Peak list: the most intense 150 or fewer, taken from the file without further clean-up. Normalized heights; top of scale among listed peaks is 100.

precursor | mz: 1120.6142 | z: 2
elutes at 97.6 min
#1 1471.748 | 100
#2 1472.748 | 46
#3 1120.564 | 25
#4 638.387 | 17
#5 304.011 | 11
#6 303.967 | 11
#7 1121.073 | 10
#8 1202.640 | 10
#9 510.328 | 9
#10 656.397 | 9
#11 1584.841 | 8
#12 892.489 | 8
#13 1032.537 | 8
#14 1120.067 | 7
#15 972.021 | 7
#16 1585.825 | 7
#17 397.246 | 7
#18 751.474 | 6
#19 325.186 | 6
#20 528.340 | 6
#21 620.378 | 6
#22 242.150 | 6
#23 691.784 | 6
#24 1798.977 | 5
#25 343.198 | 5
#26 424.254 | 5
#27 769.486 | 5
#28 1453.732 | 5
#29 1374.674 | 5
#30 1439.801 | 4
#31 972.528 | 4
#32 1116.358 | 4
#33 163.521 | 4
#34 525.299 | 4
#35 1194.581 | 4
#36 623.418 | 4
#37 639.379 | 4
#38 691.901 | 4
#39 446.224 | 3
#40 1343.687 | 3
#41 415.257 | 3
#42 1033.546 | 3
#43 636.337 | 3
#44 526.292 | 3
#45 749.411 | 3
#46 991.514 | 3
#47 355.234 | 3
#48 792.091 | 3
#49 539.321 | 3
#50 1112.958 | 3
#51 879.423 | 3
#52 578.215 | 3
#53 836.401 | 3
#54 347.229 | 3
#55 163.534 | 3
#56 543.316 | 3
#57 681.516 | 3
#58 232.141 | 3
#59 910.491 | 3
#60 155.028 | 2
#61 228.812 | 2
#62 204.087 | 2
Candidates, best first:
1) IQTVTLIPGDGIGPEISTAVMK [99%]
Mods: none
Calculated monoisotopic mass: 2239.2134 Da
Precursor error: +0.2 ppm
Bonds covered: 11 of 21
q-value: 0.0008
Source protein: Isocitrate dehydrogenase [NAD] subunit, mitochondrial (idh3a, Q6NV33)
Observed mass: 2239.214 Da
Cleavage: one end was not made by the enzyme
Explained peaks: 1471.748 y15 | 1472.748 y15+i | 638.387 b6-H2O | 1202.640 y12 | 656.397 b6 | 1584.841 y16 | 1032.537 y10 | 751.474 b7-H2O | 325.186 b3-H2O | 242.150 b2 | 1798.977 y18 | 343.198 b3 | 424.254 b4-H2O | 769.486 b7 | 1453.732 y15-H2O | 1374.674 y14 | 525.299 b5-H2O | 639.379 b6-NH3 | 415.257 internal TVTL | 1033.546 y10+i | 636.337 y6 | 526.292 b5-NH3 | 749.411 y7 | 991.514 y20-NH3(2+) | 543.316 b5

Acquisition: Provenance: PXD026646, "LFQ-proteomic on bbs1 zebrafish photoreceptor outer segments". The sample comes from Danio rerio. The sample: material: photoreceptor outer segments (retina); genotype: bbs1 knockout; time: adult, 5 months; extract: sucrose gradient enriched outer segments. Proteins were proteolysed with trypsin. These are HCD spectra acquired on Q Exactive HF.